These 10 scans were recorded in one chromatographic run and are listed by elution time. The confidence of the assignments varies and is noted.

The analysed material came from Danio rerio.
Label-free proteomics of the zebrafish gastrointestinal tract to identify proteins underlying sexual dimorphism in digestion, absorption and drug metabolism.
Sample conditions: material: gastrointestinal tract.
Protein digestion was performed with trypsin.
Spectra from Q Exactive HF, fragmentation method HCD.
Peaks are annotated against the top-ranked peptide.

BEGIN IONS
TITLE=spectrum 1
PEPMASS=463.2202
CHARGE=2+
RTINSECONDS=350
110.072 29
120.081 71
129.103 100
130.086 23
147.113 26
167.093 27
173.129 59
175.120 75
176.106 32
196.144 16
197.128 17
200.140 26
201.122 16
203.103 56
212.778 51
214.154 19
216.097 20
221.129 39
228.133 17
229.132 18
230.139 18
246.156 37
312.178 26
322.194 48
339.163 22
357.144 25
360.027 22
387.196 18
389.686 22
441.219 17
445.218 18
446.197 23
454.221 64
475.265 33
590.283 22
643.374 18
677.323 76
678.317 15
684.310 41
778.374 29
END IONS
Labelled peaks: 175.120 y1 +R, 475.265 y4 +GKD, 590.283 y5 +D, 677.323 y6 +S, 339.163 y6 2+, 778.374 y7 +T, 389.686 y7 2+, 229.132 y4-H2O 2+, 221.129 a2, 454.221 p-H2O 2+, 120.081 immonium F
Best candidate: FTSDGKDR (fair)

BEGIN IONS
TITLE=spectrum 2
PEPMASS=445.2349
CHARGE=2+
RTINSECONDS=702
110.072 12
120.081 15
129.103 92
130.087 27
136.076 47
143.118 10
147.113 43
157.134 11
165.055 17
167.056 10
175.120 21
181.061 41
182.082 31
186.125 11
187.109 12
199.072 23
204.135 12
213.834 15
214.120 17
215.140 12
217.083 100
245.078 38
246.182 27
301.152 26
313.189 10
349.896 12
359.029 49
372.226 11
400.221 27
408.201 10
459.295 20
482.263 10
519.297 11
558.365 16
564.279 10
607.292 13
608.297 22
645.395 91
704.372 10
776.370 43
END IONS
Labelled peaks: 147.113 y1 +K, 246.182 y2 +V, 459.295 y4 +NV, 558.365 y5 +V, 645.395 y6 +S, 245.078 b2 +DE, 129.103 y1-H2O, 130.087 y1-NH3, 217.083 a2, 301.152 int(SVN), 313.189 int(VNV), 400.221 int(SVNV)
Best candidate: DESVNVVK (good)
Calculated monoisotopic mass: 888.4553 Da
Backbone bonds with an ion: 5 of 7
From protein: Symplekin (sympk, A0A0R4I9D6)
Taxon: Danio rerio

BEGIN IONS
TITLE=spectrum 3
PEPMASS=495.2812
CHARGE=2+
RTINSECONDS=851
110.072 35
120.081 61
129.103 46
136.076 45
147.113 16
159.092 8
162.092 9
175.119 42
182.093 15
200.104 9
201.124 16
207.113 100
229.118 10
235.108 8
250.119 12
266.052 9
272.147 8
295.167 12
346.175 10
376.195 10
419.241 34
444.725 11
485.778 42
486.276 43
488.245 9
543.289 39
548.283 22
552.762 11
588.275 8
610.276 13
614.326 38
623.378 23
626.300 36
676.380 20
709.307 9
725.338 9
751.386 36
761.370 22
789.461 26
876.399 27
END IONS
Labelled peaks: no assignments
Best candidate: no reliable match

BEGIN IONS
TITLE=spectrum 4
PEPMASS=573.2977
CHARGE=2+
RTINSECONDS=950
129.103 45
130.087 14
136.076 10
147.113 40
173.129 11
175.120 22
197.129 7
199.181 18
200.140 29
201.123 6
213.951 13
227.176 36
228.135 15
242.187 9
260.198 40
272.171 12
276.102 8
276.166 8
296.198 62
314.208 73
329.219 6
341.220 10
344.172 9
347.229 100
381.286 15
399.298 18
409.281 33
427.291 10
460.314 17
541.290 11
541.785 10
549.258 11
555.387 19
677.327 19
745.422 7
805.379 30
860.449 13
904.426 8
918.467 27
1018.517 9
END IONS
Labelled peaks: 175.120 y1 +R, 276.166 y2 +T, 549.258 y5 +SGE, 677.327 y6 +Q, 805.379 y7 +Q, 918.467 y8 +L, 228.135 b2 +NL, 341.220 b3 +L, 200.140 a2
Best candidate: NLLQQSGETR (good)
Calculated monoisotopic mass: 1144.5836 Da
Backbone bonds with an ion: 6 of 9
From protein: Ubiquitin conjugation factor E4 A (ube4a, E7F6E1)
Taxon: Danio rerio

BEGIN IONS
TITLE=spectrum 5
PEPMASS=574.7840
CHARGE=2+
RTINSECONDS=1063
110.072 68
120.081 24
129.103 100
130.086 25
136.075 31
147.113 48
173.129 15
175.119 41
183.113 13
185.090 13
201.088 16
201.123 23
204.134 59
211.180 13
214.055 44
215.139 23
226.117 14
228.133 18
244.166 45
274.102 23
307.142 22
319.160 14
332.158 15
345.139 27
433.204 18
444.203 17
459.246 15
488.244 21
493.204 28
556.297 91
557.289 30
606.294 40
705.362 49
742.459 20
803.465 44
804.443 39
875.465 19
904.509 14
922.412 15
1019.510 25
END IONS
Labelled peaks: 147.113 y1 +K, 307.142 y2 +C(+57.02), 493.204 y4 +GE, 606.294 y5 +L, 705.362 y6 +V, 804.443 y7 +V, 875.465 y8 +A, 274.102 b3 +SGE, 345.139 b4 +A, 444.203 b5 +V, 129.103 y1-H2O, 130.086 y1-NH3
Best candidate: SGEAVVLGEC(+57.02)K (firm)
Calculated monoisotopic mass: 1147.5543 Da
Backbone bonds with an ion: 7 of 10
From protein: IgGFc-binding protein (si:dkey-65b12.6, A0A8M6YYG1)
Taxon: Danio rerio

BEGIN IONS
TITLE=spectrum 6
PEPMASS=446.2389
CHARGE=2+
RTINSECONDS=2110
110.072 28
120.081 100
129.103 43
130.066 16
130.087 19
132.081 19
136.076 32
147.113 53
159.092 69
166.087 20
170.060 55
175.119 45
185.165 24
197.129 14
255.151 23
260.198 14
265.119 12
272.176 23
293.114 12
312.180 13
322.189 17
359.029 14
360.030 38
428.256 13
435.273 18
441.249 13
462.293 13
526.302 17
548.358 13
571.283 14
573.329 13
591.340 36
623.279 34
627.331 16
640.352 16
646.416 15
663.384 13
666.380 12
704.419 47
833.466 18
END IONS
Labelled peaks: 175.119 y1 +R, 322.189 y2 +F, 435.273 y3 +L, 548.358 y4 +L, 663.384 y5 +D, 120.081 immonium F
Best candidate: NNDLLFR (good)
Calculated monoisotopic mass: 890.4610 Da
Backbone bonds with an ion: 5 of 6
From protein: Unconventional myosin-Ic (myo1cb, A0A286Y9H2)
Taxon: Danio rerio

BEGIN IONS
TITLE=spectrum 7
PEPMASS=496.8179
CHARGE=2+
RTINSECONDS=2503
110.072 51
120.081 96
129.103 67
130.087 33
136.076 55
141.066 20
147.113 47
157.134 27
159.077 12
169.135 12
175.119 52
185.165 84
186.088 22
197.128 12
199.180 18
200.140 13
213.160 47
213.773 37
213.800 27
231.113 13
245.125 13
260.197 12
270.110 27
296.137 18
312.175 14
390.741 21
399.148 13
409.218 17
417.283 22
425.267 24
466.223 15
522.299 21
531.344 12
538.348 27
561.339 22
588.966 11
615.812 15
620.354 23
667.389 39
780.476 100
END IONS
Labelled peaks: 175.119 y1 +R, 312.175 y2 +H, 425.267 y3 +I, 538.348 y4 +I, 667.389 y5 +E, 780.476 y6 +L, 390.741 y6 2+, 213.160 b2 +LV, 185.165 a2, 110.072 immonium H
Best candidate: LVLEIIHR (good)
Calculated monoisotopic mass: 991.6179 Da
Backbone bonds with an ion: 6 of 7
From protein: Transformation/transcription domain-associated protein (trrap, A0A0R4ITC5)
Taxon: Danio rerio

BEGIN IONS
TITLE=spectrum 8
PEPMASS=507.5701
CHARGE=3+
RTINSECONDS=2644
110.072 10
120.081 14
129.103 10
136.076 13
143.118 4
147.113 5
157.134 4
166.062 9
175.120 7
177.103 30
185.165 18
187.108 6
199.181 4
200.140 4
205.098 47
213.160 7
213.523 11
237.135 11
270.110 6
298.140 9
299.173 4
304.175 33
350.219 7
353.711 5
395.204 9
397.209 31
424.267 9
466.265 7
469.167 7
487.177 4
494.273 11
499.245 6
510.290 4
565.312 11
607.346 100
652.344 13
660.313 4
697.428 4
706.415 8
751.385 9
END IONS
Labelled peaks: no assignments
Best candidate: no reliable match

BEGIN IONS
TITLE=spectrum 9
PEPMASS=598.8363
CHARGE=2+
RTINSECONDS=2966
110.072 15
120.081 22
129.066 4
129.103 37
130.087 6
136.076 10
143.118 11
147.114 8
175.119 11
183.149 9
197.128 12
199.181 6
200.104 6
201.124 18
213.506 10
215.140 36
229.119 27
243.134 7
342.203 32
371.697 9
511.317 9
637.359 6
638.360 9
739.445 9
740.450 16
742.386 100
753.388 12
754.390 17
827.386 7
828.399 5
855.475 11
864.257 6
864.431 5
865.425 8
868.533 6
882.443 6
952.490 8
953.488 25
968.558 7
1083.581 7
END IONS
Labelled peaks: 175.119 y1 +R, 742.386 y6, 371.697 y6 2+, 855.475 y7 +I, 968.558 y8 +I, 1083.581 y9 +D, 229.119 b2 +ID, 342.203 b3 +I, 201.124 a2
Best candidate: IDIIPNVQER (good)
Calculated monoisotopic mass: 1195.6561 Da
Backbone bonds with an ion: 5 of 9
From protein: Heat shock protein HSP 90-beta (hsp90ab1, O57521)
Taxon: Danio rerio

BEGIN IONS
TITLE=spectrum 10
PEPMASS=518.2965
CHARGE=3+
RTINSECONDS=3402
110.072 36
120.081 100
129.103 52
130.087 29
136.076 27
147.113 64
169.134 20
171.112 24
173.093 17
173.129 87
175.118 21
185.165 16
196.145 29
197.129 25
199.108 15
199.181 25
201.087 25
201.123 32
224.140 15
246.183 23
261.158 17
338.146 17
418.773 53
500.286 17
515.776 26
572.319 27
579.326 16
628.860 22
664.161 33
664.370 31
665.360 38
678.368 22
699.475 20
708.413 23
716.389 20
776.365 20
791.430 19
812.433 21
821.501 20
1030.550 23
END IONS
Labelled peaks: no assignments
Best candidate: unidentified